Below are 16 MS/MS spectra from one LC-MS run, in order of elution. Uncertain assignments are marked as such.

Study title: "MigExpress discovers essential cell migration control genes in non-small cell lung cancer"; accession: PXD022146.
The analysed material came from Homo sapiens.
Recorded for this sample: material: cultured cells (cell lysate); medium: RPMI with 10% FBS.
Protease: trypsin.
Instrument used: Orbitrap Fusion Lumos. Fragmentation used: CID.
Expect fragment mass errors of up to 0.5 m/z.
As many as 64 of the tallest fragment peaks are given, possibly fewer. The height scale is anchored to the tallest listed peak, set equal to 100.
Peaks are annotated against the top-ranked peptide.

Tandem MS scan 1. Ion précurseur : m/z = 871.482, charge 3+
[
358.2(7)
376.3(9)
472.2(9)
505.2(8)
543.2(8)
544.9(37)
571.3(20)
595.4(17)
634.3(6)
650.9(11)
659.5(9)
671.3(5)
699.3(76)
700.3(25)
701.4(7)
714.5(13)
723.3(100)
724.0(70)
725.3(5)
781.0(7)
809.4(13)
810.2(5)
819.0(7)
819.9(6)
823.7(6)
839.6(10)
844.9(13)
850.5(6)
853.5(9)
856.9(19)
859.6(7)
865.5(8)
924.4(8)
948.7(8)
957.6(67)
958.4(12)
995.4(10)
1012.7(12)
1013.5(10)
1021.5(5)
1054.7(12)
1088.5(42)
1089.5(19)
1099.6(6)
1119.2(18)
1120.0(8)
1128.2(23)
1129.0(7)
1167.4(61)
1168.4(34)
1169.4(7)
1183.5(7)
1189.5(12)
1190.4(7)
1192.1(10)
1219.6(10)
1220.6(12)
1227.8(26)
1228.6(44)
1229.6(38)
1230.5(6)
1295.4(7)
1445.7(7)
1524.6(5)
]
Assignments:
376.3	y1
505.2	y2
634.3	y3
1088.5	y5
544.9	y5^2
1189.5	y6
595.4	y6^2
659.5	y7^2
1445.7	y9
723.3	y9^2
781.0	y10^2
809.4	y11^2
844.9	y12^2
957.6	y14^2
1021.5	y15^2
1099.6	y17^2
1128.2	y18^2
472.2	b3
571.3	b4
699.3	b5
924.4	b7
995.4	b8
1167.4	b10
1295.4	b12
1524.6	b14
1054.7	b17^2
543.2	a4
671.3	a5
714.5	y16^3 or y9-18^2
1119.2	b18^2 or y18-18^2
865.5	p-18^3
700.3	b5 M+1
1089.5	y5 M+1
1168.4	b10 M+1
1190.4	y6 M+1
Assignment: (+229.16)-QGGVQPQAGDGAQTPK(+229.16)EEK(+229.16) (confidence 99%)
Chemical formula: C103[13C]12H189N28[15N]3O37 | Matched intensity: 65% | Bonds covered: 15 of 18

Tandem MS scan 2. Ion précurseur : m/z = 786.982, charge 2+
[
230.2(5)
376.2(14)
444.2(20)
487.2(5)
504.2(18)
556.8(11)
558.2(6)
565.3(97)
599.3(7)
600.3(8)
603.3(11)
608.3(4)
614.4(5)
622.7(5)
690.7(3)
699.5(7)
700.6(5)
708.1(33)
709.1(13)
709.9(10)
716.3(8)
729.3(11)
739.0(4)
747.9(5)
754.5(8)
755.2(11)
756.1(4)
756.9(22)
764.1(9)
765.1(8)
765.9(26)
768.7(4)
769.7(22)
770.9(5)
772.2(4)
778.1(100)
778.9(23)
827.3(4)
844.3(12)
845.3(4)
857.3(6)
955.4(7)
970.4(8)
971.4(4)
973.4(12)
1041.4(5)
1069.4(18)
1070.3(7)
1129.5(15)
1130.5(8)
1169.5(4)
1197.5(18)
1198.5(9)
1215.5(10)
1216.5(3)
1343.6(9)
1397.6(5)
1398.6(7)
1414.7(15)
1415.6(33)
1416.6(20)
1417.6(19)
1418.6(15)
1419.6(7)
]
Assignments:
376.2	y1
504.2	y2
603.3	y3
716.3	y4
844.3	y5
973.4	y6
1129.5	y7
565.3	y7^2
622.7	y8^2
444.2	b2
600.3	b3
729.3	b4
857.3	b5
970.4	b6
1069.4	b7
1197.5	b8
599.3	b8^2
827.3	y5-17
955.4	y6-18
1041.4	a7
1169.5	a8
778.1	p-18^2
845.3	y5 M+1
971.4	b6 M+1
1070.3	b7 M+1
1130.5	y7 M+1
1198.5	b8 M+1
Assignment: (+229.16)-VDREQLVQK(+229.16) (confidence 99%)
Chemical formula: C63[13C]8H123N17[15N]2O20 | Matched intensity: 52% | Bonds covered: 8 of 8

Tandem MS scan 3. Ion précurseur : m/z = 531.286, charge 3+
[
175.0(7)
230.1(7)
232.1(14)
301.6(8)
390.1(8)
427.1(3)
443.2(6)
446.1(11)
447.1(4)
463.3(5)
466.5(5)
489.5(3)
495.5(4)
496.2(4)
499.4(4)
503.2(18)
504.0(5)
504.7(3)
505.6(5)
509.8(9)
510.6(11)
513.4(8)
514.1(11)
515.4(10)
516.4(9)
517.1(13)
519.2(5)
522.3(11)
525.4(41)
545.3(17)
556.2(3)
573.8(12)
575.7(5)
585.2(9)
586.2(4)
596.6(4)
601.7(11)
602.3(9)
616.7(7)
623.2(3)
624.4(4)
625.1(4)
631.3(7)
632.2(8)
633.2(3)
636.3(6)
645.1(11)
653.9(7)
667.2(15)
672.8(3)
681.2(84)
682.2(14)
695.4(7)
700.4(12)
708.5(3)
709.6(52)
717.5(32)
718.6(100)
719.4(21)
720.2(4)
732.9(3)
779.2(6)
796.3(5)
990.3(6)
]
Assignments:
175.0	y1
503.2	y4
632.2	y5
779.2	y6
990.3	y8
573.8	y9^2
631.3	y10^2
446.1	b2
602.3	b3
545.3	b7^2
601.7	b8^2
645.1	b9^2
709.6	b10^2
585.2	b3-17
681.2	b4-18
700.4	b10-18^2
525.4	p-18^3
504.0	y4 M+1
586.2	b3-17 M+1
633.2	y5 M+1
682.2	b4-18 M+1
Assignment: (+229.16)-TDRPNFELSQR (confidence 99%)
Chemical formula: C65[13C]4H111N20[15N]O22 | Matched intensity: 46% | Bonds covered: 9 of 10

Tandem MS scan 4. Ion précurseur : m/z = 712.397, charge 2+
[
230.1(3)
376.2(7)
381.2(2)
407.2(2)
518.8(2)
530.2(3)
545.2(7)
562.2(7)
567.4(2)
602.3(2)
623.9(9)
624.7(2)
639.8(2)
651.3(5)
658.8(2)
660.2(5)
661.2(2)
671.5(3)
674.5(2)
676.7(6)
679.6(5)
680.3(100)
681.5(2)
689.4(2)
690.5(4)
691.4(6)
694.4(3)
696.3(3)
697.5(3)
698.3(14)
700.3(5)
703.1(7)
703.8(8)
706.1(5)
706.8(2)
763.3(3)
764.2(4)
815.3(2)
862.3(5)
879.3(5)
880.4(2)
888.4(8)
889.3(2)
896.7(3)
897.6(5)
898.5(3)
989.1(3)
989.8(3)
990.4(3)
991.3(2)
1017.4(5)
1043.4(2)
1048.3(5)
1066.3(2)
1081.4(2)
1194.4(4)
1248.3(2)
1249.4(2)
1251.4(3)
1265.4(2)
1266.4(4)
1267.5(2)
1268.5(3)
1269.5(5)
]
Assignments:
376.2	y1
562.2	y3
879.3	y6
1081.4	y8
1048.3	b8
880.4	y6 M+1
Assignment: (+229.16)-LDSMVSEGK(+229.16) (confidence 60%)

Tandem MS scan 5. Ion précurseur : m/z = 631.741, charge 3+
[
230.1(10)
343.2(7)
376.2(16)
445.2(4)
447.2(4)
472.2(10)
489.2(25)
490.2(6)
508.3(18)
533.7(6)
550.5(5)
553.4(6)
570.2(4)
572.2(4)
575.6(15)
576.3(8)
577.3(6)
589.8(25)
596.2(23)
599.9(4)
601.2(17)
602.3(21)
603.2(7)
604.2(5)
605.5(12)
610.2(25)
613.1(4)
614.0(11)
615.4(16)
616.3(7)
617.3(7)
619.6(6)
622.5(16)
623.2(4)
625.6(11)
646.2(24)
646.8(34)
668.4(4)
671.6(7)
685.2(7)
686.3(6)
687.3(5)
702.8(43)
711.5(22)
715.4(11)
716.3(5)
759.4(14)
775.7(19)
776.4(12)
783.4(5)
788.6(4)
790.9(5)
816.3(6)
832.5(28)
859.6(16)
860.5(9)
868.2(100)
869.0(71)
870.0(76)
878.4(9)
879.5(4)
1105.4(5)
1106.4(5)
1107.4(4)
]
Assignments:
376.2	y1
489.2	y2
602.3	y3
715.4	y4
878.4	y5
711.5	y8^2
775.7	y9^2
343.2	b1
472.2	b2
601.2	b3
508.3	b5^2
589.8	b6^2
646.2	b7^2
702.8	b8^2
759.4	b9^2
490.2	y2 M+1
603.2	y3 M+1
716.3	y4 M+1
879.5	y5 M+1
Assignment: (+229.16)-LEEGK(+229.16)YLILK(+229.16) (confidence 99%)
Chemical formula: C81[13C]12H156N15[15N]3O22 | Matched intensity: 32% | Bonds covered: 8 of 9

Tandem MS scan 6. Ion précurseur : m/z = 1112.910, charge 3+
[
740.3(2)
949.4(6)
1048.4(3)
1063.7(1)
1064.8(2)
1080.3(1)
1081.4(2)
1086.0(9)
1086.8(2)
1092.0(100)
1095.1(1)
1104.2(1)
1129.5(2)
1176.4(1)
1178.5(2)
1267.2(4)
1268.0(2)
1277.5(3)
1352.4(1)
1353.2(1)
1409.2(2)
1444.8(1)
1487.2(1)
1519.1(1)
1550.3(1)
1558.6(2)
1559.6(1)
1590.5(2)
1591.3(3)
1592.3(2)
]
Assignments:
1064.8	b16^2
1267.2	b19^2
1409.2	b22^2
Assignment: (+229.16)-AANSC(+57.02)TSYSGTTLNLK(+229.16)EFEGLLAQM(+15.99)R (confidence 60%)

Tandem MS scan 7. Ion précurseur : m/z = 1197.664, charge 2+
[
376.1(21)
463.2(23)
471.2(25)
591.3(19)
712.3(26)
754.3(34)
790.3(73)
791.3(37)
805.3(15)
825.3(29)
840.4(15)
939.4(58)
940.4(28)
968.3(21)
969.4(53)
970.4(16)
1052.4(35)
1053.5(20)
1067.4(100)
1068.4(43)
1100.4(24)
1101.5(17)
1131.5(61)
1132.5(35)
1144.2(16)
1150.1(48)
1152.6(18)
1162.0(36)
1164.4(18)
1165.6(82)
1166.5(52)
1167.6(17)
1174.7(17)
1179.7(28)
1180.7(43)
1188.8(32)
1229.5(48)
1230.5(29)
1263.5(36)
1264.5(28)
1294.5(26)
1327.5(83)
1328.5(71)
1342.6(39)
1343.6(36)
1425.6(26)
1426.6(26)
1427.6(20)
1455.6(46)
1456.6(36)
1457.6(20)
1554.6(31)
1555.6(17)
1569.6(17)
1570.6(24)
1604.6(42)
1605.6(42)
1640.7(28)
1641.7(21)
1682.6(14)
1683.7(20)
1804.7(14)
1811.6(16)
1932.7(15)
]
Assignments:
376.1	y1
463.2	y2
591.3	y3
754.3	y4
825.3	y5
939.4	y6
1052.4	y7
1165.6	y8
1294.5	y9
1425.6	y10
1554.6	y11
1682.6	y12
471.2	b2
712.3	b4
840.4	b5
969.4	b6
1100.4	b7
1229.5	b8
1342.6	b9
1455.6	b10
1569.6	b11
1640.7	b12
1188.8	p-18^2
940.4	y6 M+1
970.4	b6 M+1
1053.5	y7 M+1
1101.5	b7 M+1
1166.5	y8 M+1
1230.5	b8 M+1
1343.6	b9 M+1
1426.6	y10 M+1
1456.6	b10 M+1
1555.6	y11 M+1
1641.7	b12 M+1
Assignment: (+229.16)-LQLQQEMELLNAYQSK(+229.16) (confidence 99%)
Chemical formula: C100[13C]8H178N24[15N]2O32S | Matched intensity: 50% | Bonds covered: 13 of 15

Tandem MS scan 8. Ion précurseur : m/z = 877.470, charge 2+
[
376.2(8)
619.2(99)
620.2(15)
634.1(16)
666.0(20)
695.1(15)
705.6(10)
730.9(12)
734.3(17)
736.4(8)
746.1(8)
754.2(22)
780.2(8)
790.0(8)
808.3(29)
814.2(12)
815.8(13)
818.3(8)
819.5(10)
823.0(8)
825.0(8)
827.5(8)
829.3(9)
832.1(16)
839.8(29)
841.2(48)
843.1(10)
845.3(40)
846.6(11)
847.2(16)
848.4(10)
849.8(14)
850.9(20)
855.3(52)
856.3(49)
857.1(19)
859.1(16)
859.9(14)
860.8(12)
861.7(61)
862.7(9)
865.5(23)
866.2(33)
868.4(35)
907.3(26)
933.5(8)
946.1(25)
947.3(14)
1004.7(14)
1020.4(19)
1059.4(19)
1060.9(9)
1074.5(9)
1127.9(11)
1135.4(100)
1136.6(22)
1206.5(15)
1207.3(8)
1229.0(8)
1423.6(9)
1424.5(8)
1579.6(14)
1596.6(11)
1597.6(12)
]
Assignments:
619.2	y5
734.3	y6
847.2	y7
1059.4	y9
1423.6	y12
695.1	b4
808.3	b5
907.3	b6
1020.4	b7
1135.4	b8
1579.6	b12
829.3	y7-18
780.2	a5
1206.5	y10 or b9
868.4	p-18^2
620.2	y5 M+1
848.4	y7 M+1
1136.6	b8 M+1
1424.5	y12 M+1
Assignment: (+229.16)-TGC(+57.02)FIVIDAMLER (confidence 99%)
Chemical formula: C74[13C]4H129N18[15N]O22S2 | Matched intensity: 38% | Bonds covered: 7 of 12

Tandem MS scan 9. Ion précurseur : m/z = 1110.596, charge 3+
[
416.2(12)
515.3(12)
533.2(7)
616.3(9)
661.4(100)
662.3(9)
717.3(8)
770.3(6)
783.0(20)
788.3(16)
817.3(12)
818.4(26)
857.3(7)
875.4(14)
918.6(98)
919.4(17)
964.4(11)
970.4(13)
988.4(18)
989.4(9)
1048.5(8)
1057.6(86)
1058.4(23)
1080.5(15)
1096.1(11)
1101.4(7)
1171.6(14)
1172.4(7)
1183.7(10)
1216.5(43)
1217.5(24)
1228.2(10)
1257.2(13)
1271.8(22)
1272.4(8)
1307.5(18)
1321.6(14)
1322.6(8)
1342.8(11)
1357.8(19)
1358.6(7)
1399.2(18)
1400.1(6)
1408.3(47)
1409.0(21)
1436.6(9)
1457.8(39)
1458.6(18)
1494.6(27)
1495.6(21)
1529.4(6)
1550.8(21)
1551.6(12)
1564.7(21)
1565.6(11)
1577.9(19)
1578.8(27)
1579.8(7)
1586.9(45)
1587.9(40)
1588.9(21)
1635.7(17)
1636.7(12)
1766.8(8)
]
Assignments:
533.2	y4
817.3	y7
964.4	y8
1321.6	y9
661.4	y9^2
1436.6	y10
1564.7	y12
783.0	y12^2
1635.7	y13
818.4	y13^2
918.6	y15^2
1057.6	y17^2
1171.6	y19^2
1228.2	y20^2
1271.8	y21^2
1307.5	y22^2
1357.8	y23^2
1408.3	y24^2
1457.8	y25^2
416.2	b1
515.3	b2
616.3	b3
717.3	b4
788.3	b5
875.4	b6
988.4	b7
1101.4	b8
1216.5	b9
1494.6	b11
1183.7	b18^2
1257.2	b19^2
1342.8	b21^2
1048.5	y17-18^2
770.3	b5-18
857.3	b6-18
970.4	b7-18
1399.2	b22^2 or y24-18^2
989.4	b7 M+1
1217.5	b9 M+1
1322.6	y9 M+1
1495.6	b11 M+1
1565.6	y12 M+1
1636.7	y13 M+1
Assignment: (+229.16)-WVTTASLLDYDTVAGADK(+229.16)FGNIC(+57.02)VVR (confidence 99%)
Chemical formula: C144[13C]8H239N35[15N]2O44S | Matched intensity: 73% | Bonds covered: 18 of 25

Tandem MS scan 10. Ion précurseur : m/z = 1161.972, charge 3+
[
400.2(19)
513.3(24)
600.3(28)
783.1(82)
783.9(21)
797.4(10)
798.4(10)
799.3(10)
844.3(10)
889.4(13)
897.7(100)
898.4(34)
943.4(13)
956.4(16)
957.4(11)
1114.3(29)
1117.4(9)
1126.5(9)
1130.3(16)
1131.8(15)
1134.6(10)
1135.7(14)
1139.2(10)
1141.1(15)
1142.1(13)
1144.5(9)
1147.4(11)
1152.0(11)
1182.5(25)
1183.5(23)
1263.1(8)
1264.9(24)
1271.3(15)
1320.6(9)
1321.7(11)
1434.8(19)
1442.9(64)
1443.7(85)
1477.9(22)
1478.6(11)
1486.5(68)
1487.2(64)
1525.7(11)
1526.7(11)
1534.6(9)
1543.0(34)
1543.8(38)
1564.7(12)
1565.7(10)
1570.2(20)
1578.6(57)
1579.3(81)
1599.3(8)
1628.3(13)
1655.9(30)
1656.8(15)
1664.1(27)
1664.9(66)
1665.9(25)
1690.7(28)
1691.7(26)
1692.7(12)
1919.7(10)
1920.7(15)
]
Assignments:
956.4	y8
1182.5	y10
1564.7	y13
783.1	y13^2
897.7	y15^2
1134.6	y20^2
1271.3	y22^2
1442.9	y25^2
1486.5	y26^2
1543.0	y27^2
1578.6	y28^2
400.2	b2
513.3	b3
600.3	b4
844.3	b6
943.4	b7
1690.7	b14
1919.7	b16
1152.0	b19^2
1264.9	b21^2
1599.3	b27^2
1321.7	y11-17
1434.8	y12-17
1263.1	y22-17^2
1320.6	y23^2 or y11-18
957.4	y8 M+1
1183.5	y10 M+1
1565.7	y13 M+1
1691.7	b14 M+1
1920.7	b16 M+1
Assignment: (+229.16)-VAISPFVC(+57.02)LSGNTDNDLLRPETINQVILR (confidence 90%)
Chemical formula: C150[13C]4H256N41[15N]O47S | Matched intensity: 50% | Bonds covered: 12 of 28

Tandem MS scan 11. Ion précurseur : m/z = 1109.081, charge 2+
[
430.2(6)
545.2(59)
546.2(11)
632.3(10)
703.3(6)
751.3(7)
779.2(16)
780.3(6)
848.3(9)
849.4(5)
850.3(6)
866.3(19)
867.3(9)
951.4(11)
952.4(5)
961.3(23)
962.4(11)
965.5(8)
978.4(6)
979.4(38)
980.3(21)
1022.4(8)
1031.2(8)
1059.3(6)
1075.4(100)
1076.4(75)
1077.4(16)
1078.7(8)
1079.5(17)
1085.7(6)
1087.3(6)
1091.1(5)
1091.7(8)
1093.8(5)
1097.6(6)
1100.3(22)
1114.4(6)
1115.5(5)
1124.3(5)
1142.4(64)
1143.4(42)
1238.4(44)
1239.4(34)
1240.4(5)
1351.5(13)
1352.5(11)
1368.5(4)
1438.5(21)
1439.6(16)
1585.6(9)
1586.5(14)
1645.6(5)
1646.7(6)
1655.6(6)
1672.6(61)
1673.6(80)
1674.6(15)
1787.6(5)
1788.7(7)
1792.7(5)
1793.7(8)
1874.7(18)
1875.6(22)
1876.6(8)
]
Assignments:
703.3	y5
850.3	y6
978.4	y7
1075.4	y8
1238.4	y9
1351.5	y10
1438.5	y11
1585.6	y12
1672.6	y13
1787.6	y14
1874.7	y15
430.2	b2
545.2	b3
632.3	b4
779.2	b5
866.3	b6
979.4	b7
1142.4	b8
1645.6	b12
1792.7	b13
1655.6	y13-17
848.3	b6-18
1124.3	b8-18
751.3	a5
951.4	a7
1114.4	a8
961.3	b7-18 or y7-17
546.2	b3 M+1
780.3	b5 M+1
849.4	b6-18 M+1
867.3	b6 M+1
980.3	b7 M+1
1076.4	y8 M+1
1143.4	b8 M+1
1352.5	y10 M+1
1439.6	y11 M+1
1788.7	y14 M+1
1875.6	y15 M+1
Assignment: (+229.16)-LSDSFSLYPQFMFHLR (confidence 99%)
Chemical formula: C102[13C]4H154N23[15N]O26S | Matched intensity: 71% | Bonds covered: 13 of 15

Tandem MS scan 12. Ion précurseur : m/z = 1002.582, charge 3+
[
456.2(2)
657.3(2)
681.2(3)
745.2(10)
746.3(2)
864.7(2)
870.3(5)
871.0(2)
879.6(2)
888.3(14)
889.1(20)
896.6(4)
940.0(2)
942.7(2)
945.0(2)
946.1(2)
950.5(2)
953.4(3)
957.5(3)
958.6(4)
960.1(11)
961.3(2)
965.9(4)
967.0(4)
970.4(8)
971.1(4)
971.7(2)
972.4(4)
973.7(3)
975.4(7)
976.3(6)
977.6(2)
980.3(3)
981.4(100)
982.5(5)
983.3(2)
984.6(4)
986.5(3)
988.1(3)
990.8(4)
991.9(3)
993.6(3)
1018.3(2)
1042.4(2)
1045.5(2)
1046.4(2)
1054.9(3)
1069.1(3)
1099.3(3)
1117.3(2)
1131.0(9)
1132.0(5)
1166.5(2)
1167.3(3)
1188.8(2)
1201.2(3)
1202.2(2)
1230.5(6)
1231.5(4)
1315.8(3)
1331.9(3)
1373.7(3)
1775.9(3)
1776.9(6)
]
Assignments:
975.4	y4
1775.9	y11
888.3	y11^2
945.0	y12^2
1131.0	y16^2
1166.5	y17^2
456.2	b2
745.2	b5
1117.3	b9
1230.5	b10
1315.8	b20^2
957.5	y4-18
746.3	b5 M+1
1231.5	b10 M+1
Assignment: (+229.16)-ILM(+15.99)AAPGM(+15.99)AIPPFIMNTLEK(+229.16)K(+229.16) (confidence 98%)
Chemical formula: C129[13C]12H236N27[15N]3O34S3 | Matched intensity: 20% | Bonds covered: 7 of 20

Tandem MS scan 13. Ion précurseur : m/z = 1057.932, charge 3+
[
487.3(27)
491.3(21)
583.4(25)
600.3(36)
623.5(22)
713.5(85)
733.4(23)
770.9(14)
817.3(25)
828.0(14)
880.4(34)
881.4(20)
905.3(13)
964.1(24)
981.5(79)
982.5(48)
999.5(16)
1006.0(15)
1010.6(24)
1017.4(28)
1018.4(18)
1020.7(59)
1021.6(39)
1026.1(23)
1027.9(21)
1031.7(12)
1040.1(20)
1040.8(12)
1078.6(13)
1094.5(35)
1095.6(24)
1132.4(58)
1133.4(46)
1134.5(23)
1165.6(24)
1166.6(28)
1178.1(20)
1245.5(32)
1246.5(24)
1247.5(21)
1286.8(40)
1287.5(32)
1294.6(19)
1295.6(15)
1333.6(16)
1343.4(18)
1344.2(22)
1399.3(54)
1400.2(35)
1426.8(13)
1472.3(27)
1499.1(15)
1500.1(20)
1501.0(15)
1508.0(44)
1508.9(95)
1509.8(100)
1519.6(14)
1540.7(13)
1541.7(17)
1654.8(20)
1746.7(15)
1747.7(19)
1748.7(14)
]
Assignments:
733.4	y2
880.4	y3
981.5	y4
491.3	y4^2
1094.5	y5
1165.6	y6
583.4	y6^2
1294.6	y7
713.5	y8^2
1540.7	y9
770.9	y9^2
964.1	y13^2
1020.7	y14^2
1178.1	y17^2
1286.8	y19^2
1343.4	y20^2
487.3	b3
600.3	b4
817.3	b6
1017.4	b8
1132.4	b9
1245.5	b10
1746.7	b15
881.4	y3 M+1
982.5	y4 M+1
1018.4	b8 M+1
1095.6	y5 M+1
1133.4	b9 M+1
1246.5	b10 M+1
1295.6	y7 M+1
1747.7	b15 M+1
Assignment: (+229.16)-GSLLGC(+57.02)SIDISSVLDMEAITFK(+229.16)K(+229.16) (confidence 99%)
Chemical formula: C132[13C]12H242N29[15N]3O42S2 | Matched intensity: 53% | Bonds covered: 14 of 22

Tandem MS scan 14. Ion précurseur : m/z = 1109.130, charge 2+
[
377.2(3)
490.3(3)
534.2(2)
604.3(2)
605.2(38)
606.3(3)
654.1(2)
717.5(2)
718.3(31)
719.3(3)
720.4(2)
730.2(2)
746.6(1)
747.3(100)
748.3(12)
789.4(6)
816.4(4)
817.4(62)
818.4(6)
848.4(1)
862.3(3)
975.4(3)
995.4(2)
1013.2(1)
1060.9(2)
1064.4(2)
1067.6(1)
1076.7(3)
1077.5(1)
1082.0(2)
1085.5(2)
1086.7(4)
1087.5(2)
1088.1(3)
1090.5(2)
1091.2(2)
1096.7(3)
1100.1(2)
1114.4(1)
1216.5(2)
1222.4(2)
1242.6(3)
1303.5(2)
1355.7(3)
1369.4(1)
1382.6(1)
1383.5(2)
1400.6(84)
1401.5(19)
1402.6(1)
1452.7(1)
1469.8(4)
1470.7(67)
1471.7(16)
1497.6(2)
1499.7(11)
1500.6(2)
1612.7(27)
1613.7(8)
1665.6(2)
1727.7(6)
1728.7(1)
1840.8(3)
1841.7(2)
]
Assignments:
747.3	y6
862.3	y7
975.4	y8
1303.5	y11
1400.6	y12
1499.7	y13
1612.7	y14
1727.7	y15
1840.8	y16
377.2	b1
490.3	b2
605.2	b3
718.3	b4
817.4	b5
1242.6	b9
1355.7	b10
1470.7	b11
730.2	y6-17
1085.5	y9-18
1452.7	b11-18
789.4	a5
1100.1	p-18^2
606.3	b3 M+1
719.3	b4 M+1
748.3	y6 M+1
818.4	b5 M+1
1401.5	y12 M+1
1471.7	b11 M+1
1500.6	y13 M+1
1613.7	y14 M+1
1728.7	y15 M+1
1841.7	y16 M+1
Assignment: (+229.16)-FLDLVPSLQLDPAQIYR (confidence 99%)
Chemical formula: C101[13C]4H166N23[15N]O28 | Matched intensity: 89% | Bonds covered: 9 of 16

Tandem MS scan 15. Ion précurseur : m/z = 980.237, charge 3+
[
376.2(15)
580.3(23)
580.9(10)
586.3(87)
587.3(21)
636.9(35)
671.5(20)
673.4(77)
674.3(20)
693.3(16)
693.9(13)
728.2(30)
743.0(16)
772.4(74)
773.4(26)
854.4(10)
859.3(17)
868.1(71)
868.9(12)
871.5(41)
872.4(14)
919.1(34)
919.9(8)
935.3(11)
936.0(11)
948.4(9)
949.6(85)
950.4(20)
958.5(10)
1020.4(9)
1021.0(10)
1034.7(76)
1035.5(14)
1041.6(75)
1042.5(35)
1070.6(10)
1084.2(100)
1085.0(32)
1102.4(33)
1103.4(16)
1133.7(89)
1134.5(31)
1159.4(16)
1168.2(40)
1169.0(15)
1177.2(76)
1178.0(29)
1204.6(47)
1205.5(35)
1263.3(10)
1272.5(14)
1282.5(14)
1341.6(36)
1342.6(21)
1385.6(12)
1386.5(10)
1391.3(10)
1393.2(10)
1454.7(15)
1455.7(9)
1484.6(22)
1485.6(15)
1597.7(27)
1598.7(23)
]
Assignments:
376.2	y1
586.3	y3
673.4	y4
772.4	y5
871.5	y6
1041.6	y8
1204.6	y9
1341.6	y10
671.5	y10^2
1454.7	y11
919.1	y15^2
1263.3	y22^2
728.2	b6
859.3	b7
1102.4	b9
1159.4	b10
1272.5	b11
636.9	b11^2
1385.6	b12
693.3	b12^2
1484.6	b13
743.0	b13^2
1597.7	b14
868.1	b15^2
949.6	b16^2
1034.7	b18^2
1084.2	b19^2
1133.7	b20^2
1282.5	b23^2
854.4	y6-17
1168.2	b21-18^2 or y20-18^2
1177.2	y20^2 or b21^2
587.3	y3 M+1
674.3	y4 M+1
773.4	y5 M+1
872.4	y6 M+1
1042.5	y8 M+1
1103.4	b9 M+1
1205.5	y9 M+1
1342.6	y10 M+1
1386.5	b12 M+1
1455.7	y11 M+1
1485.6	b13 M+1
1598.7	b14 M+1
Assignment: (+229.16)-AIGDAAMQDGLLVLHYGLVVSPLK(+229.16) (confidence 99%)
Chemical formula: C129[13C]8H226N30[15N]2O36S | Matched intensity: 84% | Bonds covered: 16 of 23

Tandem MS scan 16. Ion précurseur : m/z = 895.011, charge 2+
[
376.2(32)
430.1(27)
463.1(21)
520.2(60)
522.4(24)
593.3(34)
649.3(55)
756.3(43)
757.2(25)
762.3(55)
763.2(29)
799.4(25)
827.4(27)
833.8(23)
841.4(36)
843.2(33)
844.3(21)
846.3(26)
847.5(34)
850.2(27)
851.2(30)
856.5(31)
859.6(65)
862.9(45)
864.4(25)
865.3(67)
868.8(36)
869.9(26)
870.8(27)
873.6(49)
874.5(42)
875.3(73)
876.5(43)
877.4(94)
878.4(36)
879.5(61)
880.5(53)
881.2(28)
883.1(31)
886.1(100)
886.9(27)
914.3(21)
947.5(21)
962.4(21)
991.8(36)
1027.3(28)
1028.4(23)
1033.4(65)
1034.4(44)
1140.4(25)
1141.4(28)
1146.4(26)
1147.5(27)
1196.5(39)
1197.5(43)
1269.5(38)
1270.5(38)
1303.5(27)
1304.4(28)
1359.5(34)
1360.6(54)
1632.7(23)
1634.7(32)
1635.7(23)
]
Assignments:
875.3	y7
962.4	y8
1033.4	y9
1196.5	y10
1359.5	y11
430.1	b2
593.3	b3
756.3	b4
827.4	b5
914.3	b6
1303.5	b9
799.4	a5
1146.4	a8
886.1	p-18^2
757.2	b4 M+1
876.5	y7 M+1
1034.4	y9 M+1
Assignment: (+229.16)-SLYYASFLEVLVR (confidence 98%)
Chemical formula: C83[13C]4H134N17[15N]O22 | Matched intensity: 28% | Bonds covered: 6 of 12